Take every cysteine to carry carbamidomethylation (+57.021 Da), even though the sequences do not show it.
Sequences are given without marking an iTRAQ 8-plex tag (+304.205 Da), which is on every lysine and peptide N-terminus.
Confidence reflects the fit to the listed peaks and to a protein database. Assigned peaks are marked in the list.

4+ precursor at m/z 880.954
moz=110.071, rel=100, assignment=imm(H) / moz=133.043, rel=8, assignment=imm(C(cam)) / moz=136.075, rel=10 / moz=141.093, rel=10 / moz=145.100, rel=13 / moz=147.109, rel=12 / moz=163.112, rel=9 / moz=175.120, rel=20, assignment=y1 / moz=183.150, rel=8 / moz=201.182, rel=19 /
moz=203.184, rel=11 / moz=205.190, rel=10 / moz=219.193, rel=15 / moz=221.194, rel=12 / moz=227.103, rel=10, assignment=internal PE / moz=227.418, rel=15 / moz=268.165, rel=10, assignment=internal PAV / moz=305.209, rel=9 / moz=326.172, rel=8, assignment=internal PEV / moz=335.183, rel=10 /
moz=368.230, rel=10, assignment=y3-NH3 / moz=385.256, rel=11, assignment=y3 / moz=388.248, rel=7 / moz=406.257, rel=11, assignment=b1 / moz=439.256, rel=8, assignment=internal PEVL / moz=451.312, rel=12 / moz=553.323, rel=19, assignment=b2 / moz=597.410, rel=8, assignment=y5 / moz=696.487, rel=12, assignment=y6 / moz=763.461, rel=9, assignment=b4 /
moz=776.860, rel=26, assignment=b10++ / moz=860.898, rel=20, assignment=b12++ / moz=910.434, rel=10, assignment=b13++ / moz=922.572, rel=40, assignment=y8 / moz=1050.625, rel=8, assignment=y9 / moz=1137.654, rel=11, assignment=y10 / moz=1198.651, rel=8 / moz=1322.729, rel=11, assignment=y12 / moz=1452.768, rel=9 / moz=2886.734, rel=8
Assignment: TFPLCFDDHDPAVIHENASQPEVLVPIR
Confidence in the match: firm
Modifications: only the fixed ones | Elemental formula: C151[13C]7H242N41[15N]O47S | Monoisotopic mass: 3519.7763 Da | Matched intensity: 64% | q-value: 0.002 | Measured neutral mass: 3519.787 Da | Stretches of unproven order: P3-L4, C5-D10, P11-A12, I14-E16, N17-A18, P21-E22, L24-V25, P26-I27

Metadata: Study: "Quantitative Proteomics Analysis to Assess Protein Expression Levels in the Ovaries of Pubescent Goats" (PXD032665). Organism: Capra hircus. Recorded for this sample: strain: Anhui white goat; material: ovary; itraq mix: prepubertal and pubertal ovaries. enzyme=trypsin. The instrument was Q Exactive HF.